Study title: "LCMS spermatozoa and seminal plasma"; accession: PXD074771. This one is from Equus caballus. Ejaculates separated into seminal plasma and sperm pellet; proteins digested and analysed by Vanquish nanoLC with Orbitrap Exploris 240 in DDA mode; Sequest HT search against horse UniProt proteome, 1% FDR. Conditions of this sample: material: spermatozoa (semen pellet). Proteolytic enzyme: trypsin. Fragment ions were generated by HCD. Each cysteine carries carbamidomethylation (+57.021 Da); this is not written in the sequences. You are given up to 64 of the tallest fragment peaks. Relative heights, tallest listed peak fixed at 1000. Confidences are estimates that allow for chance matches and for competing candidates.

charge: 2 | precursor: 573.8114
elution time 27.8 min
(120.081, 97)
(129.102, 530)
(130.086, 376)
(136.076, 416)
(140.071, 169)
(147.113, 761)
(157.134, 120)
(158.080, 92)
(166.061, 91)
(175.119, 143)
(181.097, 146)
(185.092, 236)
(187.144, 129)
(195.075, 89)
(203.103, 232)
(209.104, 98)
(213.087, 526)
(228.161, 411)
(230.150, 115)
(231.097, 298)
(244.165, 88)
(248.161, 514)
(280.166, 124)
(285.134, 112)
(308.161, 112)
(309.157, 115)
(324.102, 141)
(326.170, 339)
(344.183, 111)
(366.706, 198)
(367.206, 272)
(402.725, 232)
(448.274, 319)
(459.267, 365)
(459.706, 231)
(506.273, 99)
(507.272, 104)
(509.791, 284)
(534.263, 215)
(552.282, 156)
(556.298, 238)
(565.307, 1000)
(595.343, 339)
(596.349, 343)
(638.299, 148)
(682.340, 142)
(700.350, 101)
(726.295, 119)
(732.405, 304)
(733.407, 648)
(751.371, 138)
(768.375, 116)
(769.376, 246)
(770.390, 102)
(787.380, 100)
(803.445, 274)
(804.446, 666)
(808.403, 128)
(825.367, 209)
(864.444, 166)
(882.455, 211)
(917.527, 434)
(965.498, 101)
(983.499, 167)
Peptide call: ETLAHFSLTK (prob. 0.99)
Modifications: none; Monoisotopic mass: 1145.6081 Da; Precursor mass error: +0.2 ppm; Backbone bonds with an ion: 7 of 9; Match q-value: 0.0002; Protein match: hexokinase (HK1, A0A5F5PLX4); Precursor neutral mass: 1145.608 Da; Residues the ladder does not order: E1-T2, S7-L8
Peaks accounted for:
mz,ion
147.113,y1
248.161,y2
448.274,y4
595.343,y5
732.405,y6
366.706,y6++
803.445,y7
231.097,b2
344.183,b3
552.282,b5
129.102,y1-H2O
130.086,y1-NH3
230.150,y2-H2O
213.087,b2-H2O
326.170,b3-H2O
534.263,b5-H2O
768.375,b7-H2O
203.103,a2
565.307,precursor-NH3++
209.104,int(AH)
285.134,int(HF)
120.081,imm(F)